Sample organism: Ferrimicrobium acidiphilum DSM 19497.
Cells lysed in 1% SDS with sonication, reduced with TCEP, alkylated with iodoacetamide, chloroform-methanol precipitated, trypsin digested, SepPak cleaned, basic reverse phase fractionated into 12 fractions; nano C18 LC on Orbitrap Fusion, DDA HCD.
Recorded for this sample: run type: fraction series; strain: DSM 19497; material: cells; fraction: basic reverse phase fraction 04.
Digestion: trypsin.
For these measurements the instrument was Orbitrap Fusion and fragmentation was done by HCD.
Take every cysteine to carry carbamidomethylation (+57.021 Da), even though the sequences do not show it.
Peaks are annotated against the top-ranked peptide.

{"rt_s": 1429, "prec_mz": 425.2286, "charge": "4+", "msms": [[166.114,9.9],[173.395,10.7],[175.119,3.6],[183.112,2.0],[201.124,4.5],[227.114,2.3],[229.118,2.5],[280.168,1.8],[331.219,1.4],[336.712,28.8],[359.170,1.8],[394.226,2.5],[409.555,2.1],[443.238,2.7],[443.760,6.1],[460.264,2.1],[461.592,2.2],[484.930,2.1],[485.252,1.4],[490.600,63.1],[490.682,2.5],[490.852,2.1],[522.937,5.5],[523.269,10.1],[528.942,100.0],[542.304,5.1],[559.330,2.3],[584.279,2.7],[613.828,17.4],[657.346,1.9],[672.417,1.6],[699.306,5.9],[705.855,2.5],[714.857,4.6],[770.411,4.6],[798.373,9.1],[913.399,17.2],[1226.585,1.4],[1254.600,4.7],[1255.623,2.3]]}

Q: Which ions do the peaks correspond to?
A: {"166.114": "y2^2", "175.119": "y1", "201.124": "a2", "229.118": "b2", "280.168": "y4^2", "331.219": "y2", "336.712": "y5^2", "359.170": "int DSR", "394.226": "y6^2", "409.555": "y10^3", "443.238": "y3-NH3", "443.760": "y7^2", "460.264": "y3", "461.592": "y11^3", "490.600": "y12^3", "528.942": "y13^3", "542.304": "y4-NH3", "559.330": "y4", "613.828": "y10^2", "672.417": "y5", "770.411": "y6-NH3"}

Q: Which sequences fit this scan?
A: IDSRPNEVDIVERR
Confidence: confident, 99%
Other candidates: n/a

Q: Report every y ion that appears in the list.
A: y1, y2, y3, y4, y5, y6, y7, y10, y11, y12 and y13.